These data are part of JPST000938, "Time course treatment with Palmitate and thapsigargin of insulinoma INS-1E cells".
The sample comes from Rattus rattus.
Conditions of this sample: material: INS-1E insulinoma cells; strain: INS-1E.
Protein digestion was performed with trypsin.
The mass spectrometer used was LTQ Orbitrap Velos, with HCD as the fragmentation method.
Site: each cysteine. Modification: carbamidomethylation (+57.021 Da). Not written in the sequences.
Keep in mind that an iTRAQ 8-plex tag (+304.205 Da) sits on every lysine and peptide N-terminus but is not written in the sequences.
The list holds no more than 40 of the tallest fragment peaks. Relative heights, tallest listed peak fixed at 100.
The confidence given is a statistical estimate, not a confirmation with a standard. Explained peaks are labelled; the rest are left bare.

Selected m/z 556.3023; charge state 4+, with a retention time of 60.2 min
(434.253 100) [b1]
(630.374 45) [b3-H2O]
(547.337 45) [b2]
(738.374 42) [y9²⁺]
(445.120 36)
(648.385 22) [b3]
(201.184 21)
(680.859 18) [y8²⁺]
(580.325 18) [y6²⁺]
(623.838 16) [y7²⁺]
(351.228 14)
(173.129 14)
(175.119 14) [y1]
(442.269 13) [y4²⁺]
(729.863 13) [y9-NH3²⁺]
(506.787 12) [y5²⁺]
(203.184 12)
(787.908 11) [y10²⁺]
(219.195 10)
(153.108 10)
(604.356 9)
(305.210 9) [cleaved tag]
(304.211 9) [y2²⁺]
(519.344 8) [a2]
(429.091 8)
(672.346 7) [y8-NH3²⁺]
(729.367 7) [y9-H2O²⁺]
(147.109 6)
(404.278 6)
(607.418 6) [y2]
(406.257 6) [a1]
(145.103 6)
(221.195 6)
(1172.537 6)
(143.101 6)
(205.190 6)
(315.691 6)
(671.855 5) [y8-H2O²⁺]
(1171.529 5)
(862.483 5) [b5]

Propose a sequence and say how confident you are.
ELTVDNSFEFEKR, 99%

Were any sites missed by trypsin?
Cleavage did not occur after K12; the total is 1.

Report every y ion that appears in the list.
y1, y2, y4, y5, y6, y7, y8, y9 and y10.